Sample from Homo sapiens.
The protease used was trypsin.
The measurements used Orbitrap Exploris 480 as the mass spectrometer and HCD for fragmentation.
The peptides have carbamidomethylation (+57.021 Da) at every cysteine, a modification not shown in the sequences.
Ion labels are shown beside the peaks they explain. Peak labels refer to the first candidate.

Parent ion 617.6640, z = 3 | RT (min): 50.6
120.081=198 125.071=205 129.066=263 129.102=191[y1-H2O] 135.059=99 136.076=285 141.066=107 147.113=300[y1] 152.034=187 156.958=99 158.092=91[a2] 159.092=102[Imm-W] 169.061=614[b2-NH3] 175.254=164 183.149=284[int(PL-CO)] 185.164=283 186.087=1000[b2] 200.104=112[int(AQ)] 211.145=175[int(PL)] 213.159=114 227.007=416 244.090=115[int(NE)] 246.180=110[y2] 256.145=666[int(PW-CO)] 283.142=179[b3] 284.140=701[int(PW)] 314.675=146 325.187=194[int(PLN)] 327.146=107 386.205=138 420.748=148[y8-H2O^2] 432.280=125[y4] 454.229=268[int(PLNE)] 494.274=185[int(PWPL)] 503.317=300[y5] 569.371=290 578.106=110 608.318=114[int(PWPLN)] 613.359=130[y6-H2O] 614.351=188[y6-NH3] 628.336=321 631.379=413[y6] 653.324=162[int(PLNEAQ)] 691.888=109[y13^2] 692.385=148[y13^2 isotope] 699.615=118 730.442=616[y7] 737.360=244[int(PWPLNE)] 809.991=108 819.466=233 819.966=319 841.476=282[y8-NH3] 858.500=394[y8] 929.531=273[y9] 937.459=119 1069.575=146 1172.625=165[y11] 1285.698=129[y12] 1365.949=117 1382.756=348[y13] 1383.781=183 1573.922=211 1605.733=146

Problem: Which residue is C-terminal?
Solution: Lysine, i.e. K.

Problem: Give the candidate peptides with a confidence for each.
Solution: GQPWPLNEAQVQASVVK
Estimated confidence: near certain
Other contenders: none close

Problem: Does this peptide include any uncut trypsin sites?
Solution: No missed sites.

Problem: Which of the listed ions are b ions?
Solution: b2 and b3.